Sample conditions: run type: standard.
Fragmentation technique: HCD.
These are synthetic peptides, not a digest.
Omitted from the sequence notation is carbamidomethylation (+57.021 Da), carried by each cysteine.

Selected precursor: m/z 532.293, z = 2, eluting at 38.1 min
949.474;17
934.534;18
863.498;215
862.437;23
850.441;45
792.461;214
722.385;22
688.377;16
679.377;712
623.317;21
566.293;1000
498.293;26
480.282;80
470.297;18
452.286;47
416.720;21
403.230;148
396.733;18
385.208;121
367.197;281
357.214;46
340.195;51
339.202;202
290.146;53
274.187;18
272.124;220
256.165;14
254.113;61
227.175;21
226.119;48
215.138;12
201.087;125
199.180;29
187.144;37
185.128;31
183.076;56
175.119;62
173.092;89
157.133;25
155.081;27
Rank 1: EAALIYLDR (confidence 99%)
Modified residues: none; Elemental formula: C48H78N12O15
Fragment matches: y4 at 566.293, y5 at 679.377, b4-H2O at 367.197, b3 at 272.124, y7 at 863.498, y6 at 792.461, y3 at 403.230, b2 at 201.087, b4 at 385.208, a2 at 173.092, b5-H2O at 480.282, y1 at 175.119, b3-H2O at 254.113, b2-H2O at 183.076, y2 at 290.146, y5^2 at 340.195, a4 at 357.214, internal AL at 185.128, internal LI-CO at 199.180, b5 at 498.293, internal AL-CO at 157.133, internal LI at 227.175, y8 at 934.534, y6^2 at 396.733, a5 at 470.297, internal AAL at 256.165